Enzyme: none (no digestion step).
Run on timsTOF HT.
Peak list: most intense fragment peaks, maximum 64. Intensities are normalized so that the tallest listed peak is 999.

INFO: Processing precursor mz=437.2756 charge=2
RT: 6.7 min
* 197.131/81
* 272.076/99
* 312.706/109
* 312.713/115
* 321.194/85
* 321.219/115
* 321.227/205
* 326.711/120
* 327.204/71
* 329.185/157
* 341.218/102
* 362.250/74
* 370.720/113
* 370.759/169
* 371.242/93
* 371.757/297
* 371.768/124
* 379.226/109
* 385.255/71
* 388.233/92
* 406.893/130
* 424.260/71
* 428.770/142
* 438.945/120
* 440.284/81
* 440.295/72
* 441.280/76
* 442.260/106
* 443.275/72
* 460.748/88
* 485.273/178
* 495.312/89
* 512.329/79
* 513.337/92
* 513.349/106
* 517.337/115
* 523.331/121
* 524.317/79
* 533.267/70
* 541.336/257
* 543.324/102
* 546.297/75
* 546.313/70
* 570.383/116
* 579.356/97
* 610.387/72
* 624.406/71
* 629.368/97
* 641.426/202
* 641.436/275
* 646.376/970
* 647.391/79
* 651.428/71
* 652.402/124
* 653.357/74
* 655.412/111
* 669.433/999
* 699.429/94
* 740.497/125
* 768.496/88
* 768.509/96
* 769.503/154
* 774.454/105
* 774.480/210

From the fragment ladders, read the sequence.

The neutral mass calculated from the precursor m/z 437.2756 and charge 2+ is 872.537 Da.

y ladder (C-terminus first), start = water + proton (19.018):
y? 517.337: +498.319 = a gap, left open
y? 646.376: +129.039 = E
y? 774.480: +128.104 = K
How far from the last y ion to MH+? 99.06 = V

From the N-terminus, the b series, with one proton (1.007) as its origin:
b? 669.433: +668.426 = a gap, left open
b? 768.496: +99.063 = V
Final b -> MH+ less water: 87.04 = S

Joining the ladders at b 669.433 and y 517.337: 312.22 = tentatively R + R

What the steps support is VKE(312.22 Da)VS; they leave the rest open.

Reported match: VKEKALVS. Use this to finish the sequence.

Gap 312.22 -> KAL (312.216)
The whole peptide comes to 872.533 Da, against 872.537 measured.

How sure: confident, 99%
Identified fragments: 326.711 b6-17^2, 329.185 int EKA, 379.226 y7-17^2, 428.770 prec-17^2, 517.337 y5, 641.436 a6, 646.376 y6, 651.428 b6-18, 652.402 b6-17, 669.433 b6, 768.496 b7, 774.480 y7